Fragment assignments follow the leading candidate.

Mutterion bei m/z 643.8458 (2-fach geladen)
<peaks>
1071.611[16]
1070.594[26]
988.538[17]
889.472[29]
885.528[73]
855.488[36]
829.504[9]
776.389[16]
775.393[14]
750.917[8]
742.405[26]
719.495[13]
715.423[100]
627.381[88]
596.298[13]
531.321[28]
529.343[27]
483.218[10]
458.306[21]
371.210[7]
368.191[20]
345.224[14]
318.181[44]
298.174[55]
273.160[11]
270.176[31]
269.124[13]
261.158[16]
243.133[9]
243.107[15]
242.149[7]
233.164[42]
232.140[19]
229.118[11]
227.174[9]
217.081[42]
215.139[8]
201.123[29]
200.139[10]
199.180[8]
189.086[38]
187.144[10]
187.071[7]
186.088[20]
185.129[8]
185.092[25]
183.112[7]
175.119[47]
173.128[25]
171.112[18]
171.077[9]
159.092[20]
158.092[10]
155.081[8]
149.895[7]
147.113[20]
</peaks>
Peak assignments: y1 +R (175.119), y2 +G (232.140), y3 +L (345.224), y4 +L (458.306), y5 +A (529.343), y6 +W (715.423), y8 +GI (885.528), y10 +GQ (1070.594), b2 +SE (217.081), y1-NH3 (158.092), a2 (189.086), internal GQG (243.107), immonium W (159.092)
ID: SEGQGIWALLGR
Certainty: secure, 99%
Other candidates: none
Modifications: none | Chemical formula: C57H91N17O17 | Monoisotopic mass: 1285.6779 Da | Precursor error: -0.7 ppm | Taxon: Homo sapiens | Precursor neutral mass: 1285.677 Da | Stretches of unproven order: S1-E2, G3-Q4, G5-I6

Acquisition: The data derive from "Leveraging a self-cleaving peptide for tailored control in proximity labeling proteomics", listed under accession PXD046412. organism=Homo sapiens. The sample: material: cells; extract: streptavidin pull-down of biotinylated proteins. Enzymatic digestion was performed using trypsin. The instrument in this experiment was Q Exactive HF. Processing: isotope clusters collapsed and converted to charge 1; other peaks left as measured.